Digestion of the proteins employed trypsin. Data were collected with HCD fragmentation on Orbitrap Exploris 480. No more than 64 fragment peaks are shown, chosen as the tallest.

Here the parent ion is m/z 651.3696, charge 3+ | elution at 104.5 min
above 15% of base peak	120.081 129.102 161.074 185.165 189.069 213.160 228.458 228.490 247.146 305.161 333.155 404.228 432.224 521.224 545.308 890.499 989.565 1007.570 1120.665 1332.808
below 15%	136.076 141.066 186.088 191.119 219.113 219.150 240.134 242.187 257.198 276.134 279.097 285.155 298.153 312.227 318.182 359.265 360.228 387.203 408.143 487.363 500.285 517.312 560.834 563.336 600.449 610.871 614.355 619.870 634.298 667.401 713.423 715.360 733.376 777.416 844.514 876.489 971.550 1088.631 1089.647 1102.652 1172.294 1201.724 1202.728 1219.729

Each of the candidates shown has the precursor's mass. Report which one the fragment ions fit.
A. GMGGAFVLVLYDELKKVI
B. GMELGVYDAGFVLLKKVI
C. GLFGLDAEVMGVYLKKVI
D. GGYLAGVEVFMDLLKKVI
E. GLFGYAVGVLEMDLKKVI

(A)
The b and y ions that match come to 12 for A, 5 for B, 4 for C, 3 for D and 5 for E.

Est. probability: 99%
Assigned peaks:
120.081 imm F
136.076 imm Y
161.074 a2
186.088 GGA internal
189.069 b2
213.160 y2-H2O
276.134 GAF internal
312.227 VLV internal
318.182 AFV internal
333.155 GGAF internal
359.265 y3
360.228 FVL internal
408.143 YDE internal
487.363 y4
521.224 b6
560.834 y9++
600.449 y5
715.360 b8-H2O
733.376 b8
844.514 y7
989.565 y8-H2O
1007.570 y8
1102.652 y9-H2O
1120.665 y9
1201.724 y10-H2O
1202.728 y10-H2O M+1
1219.729 y10
1332.808 y11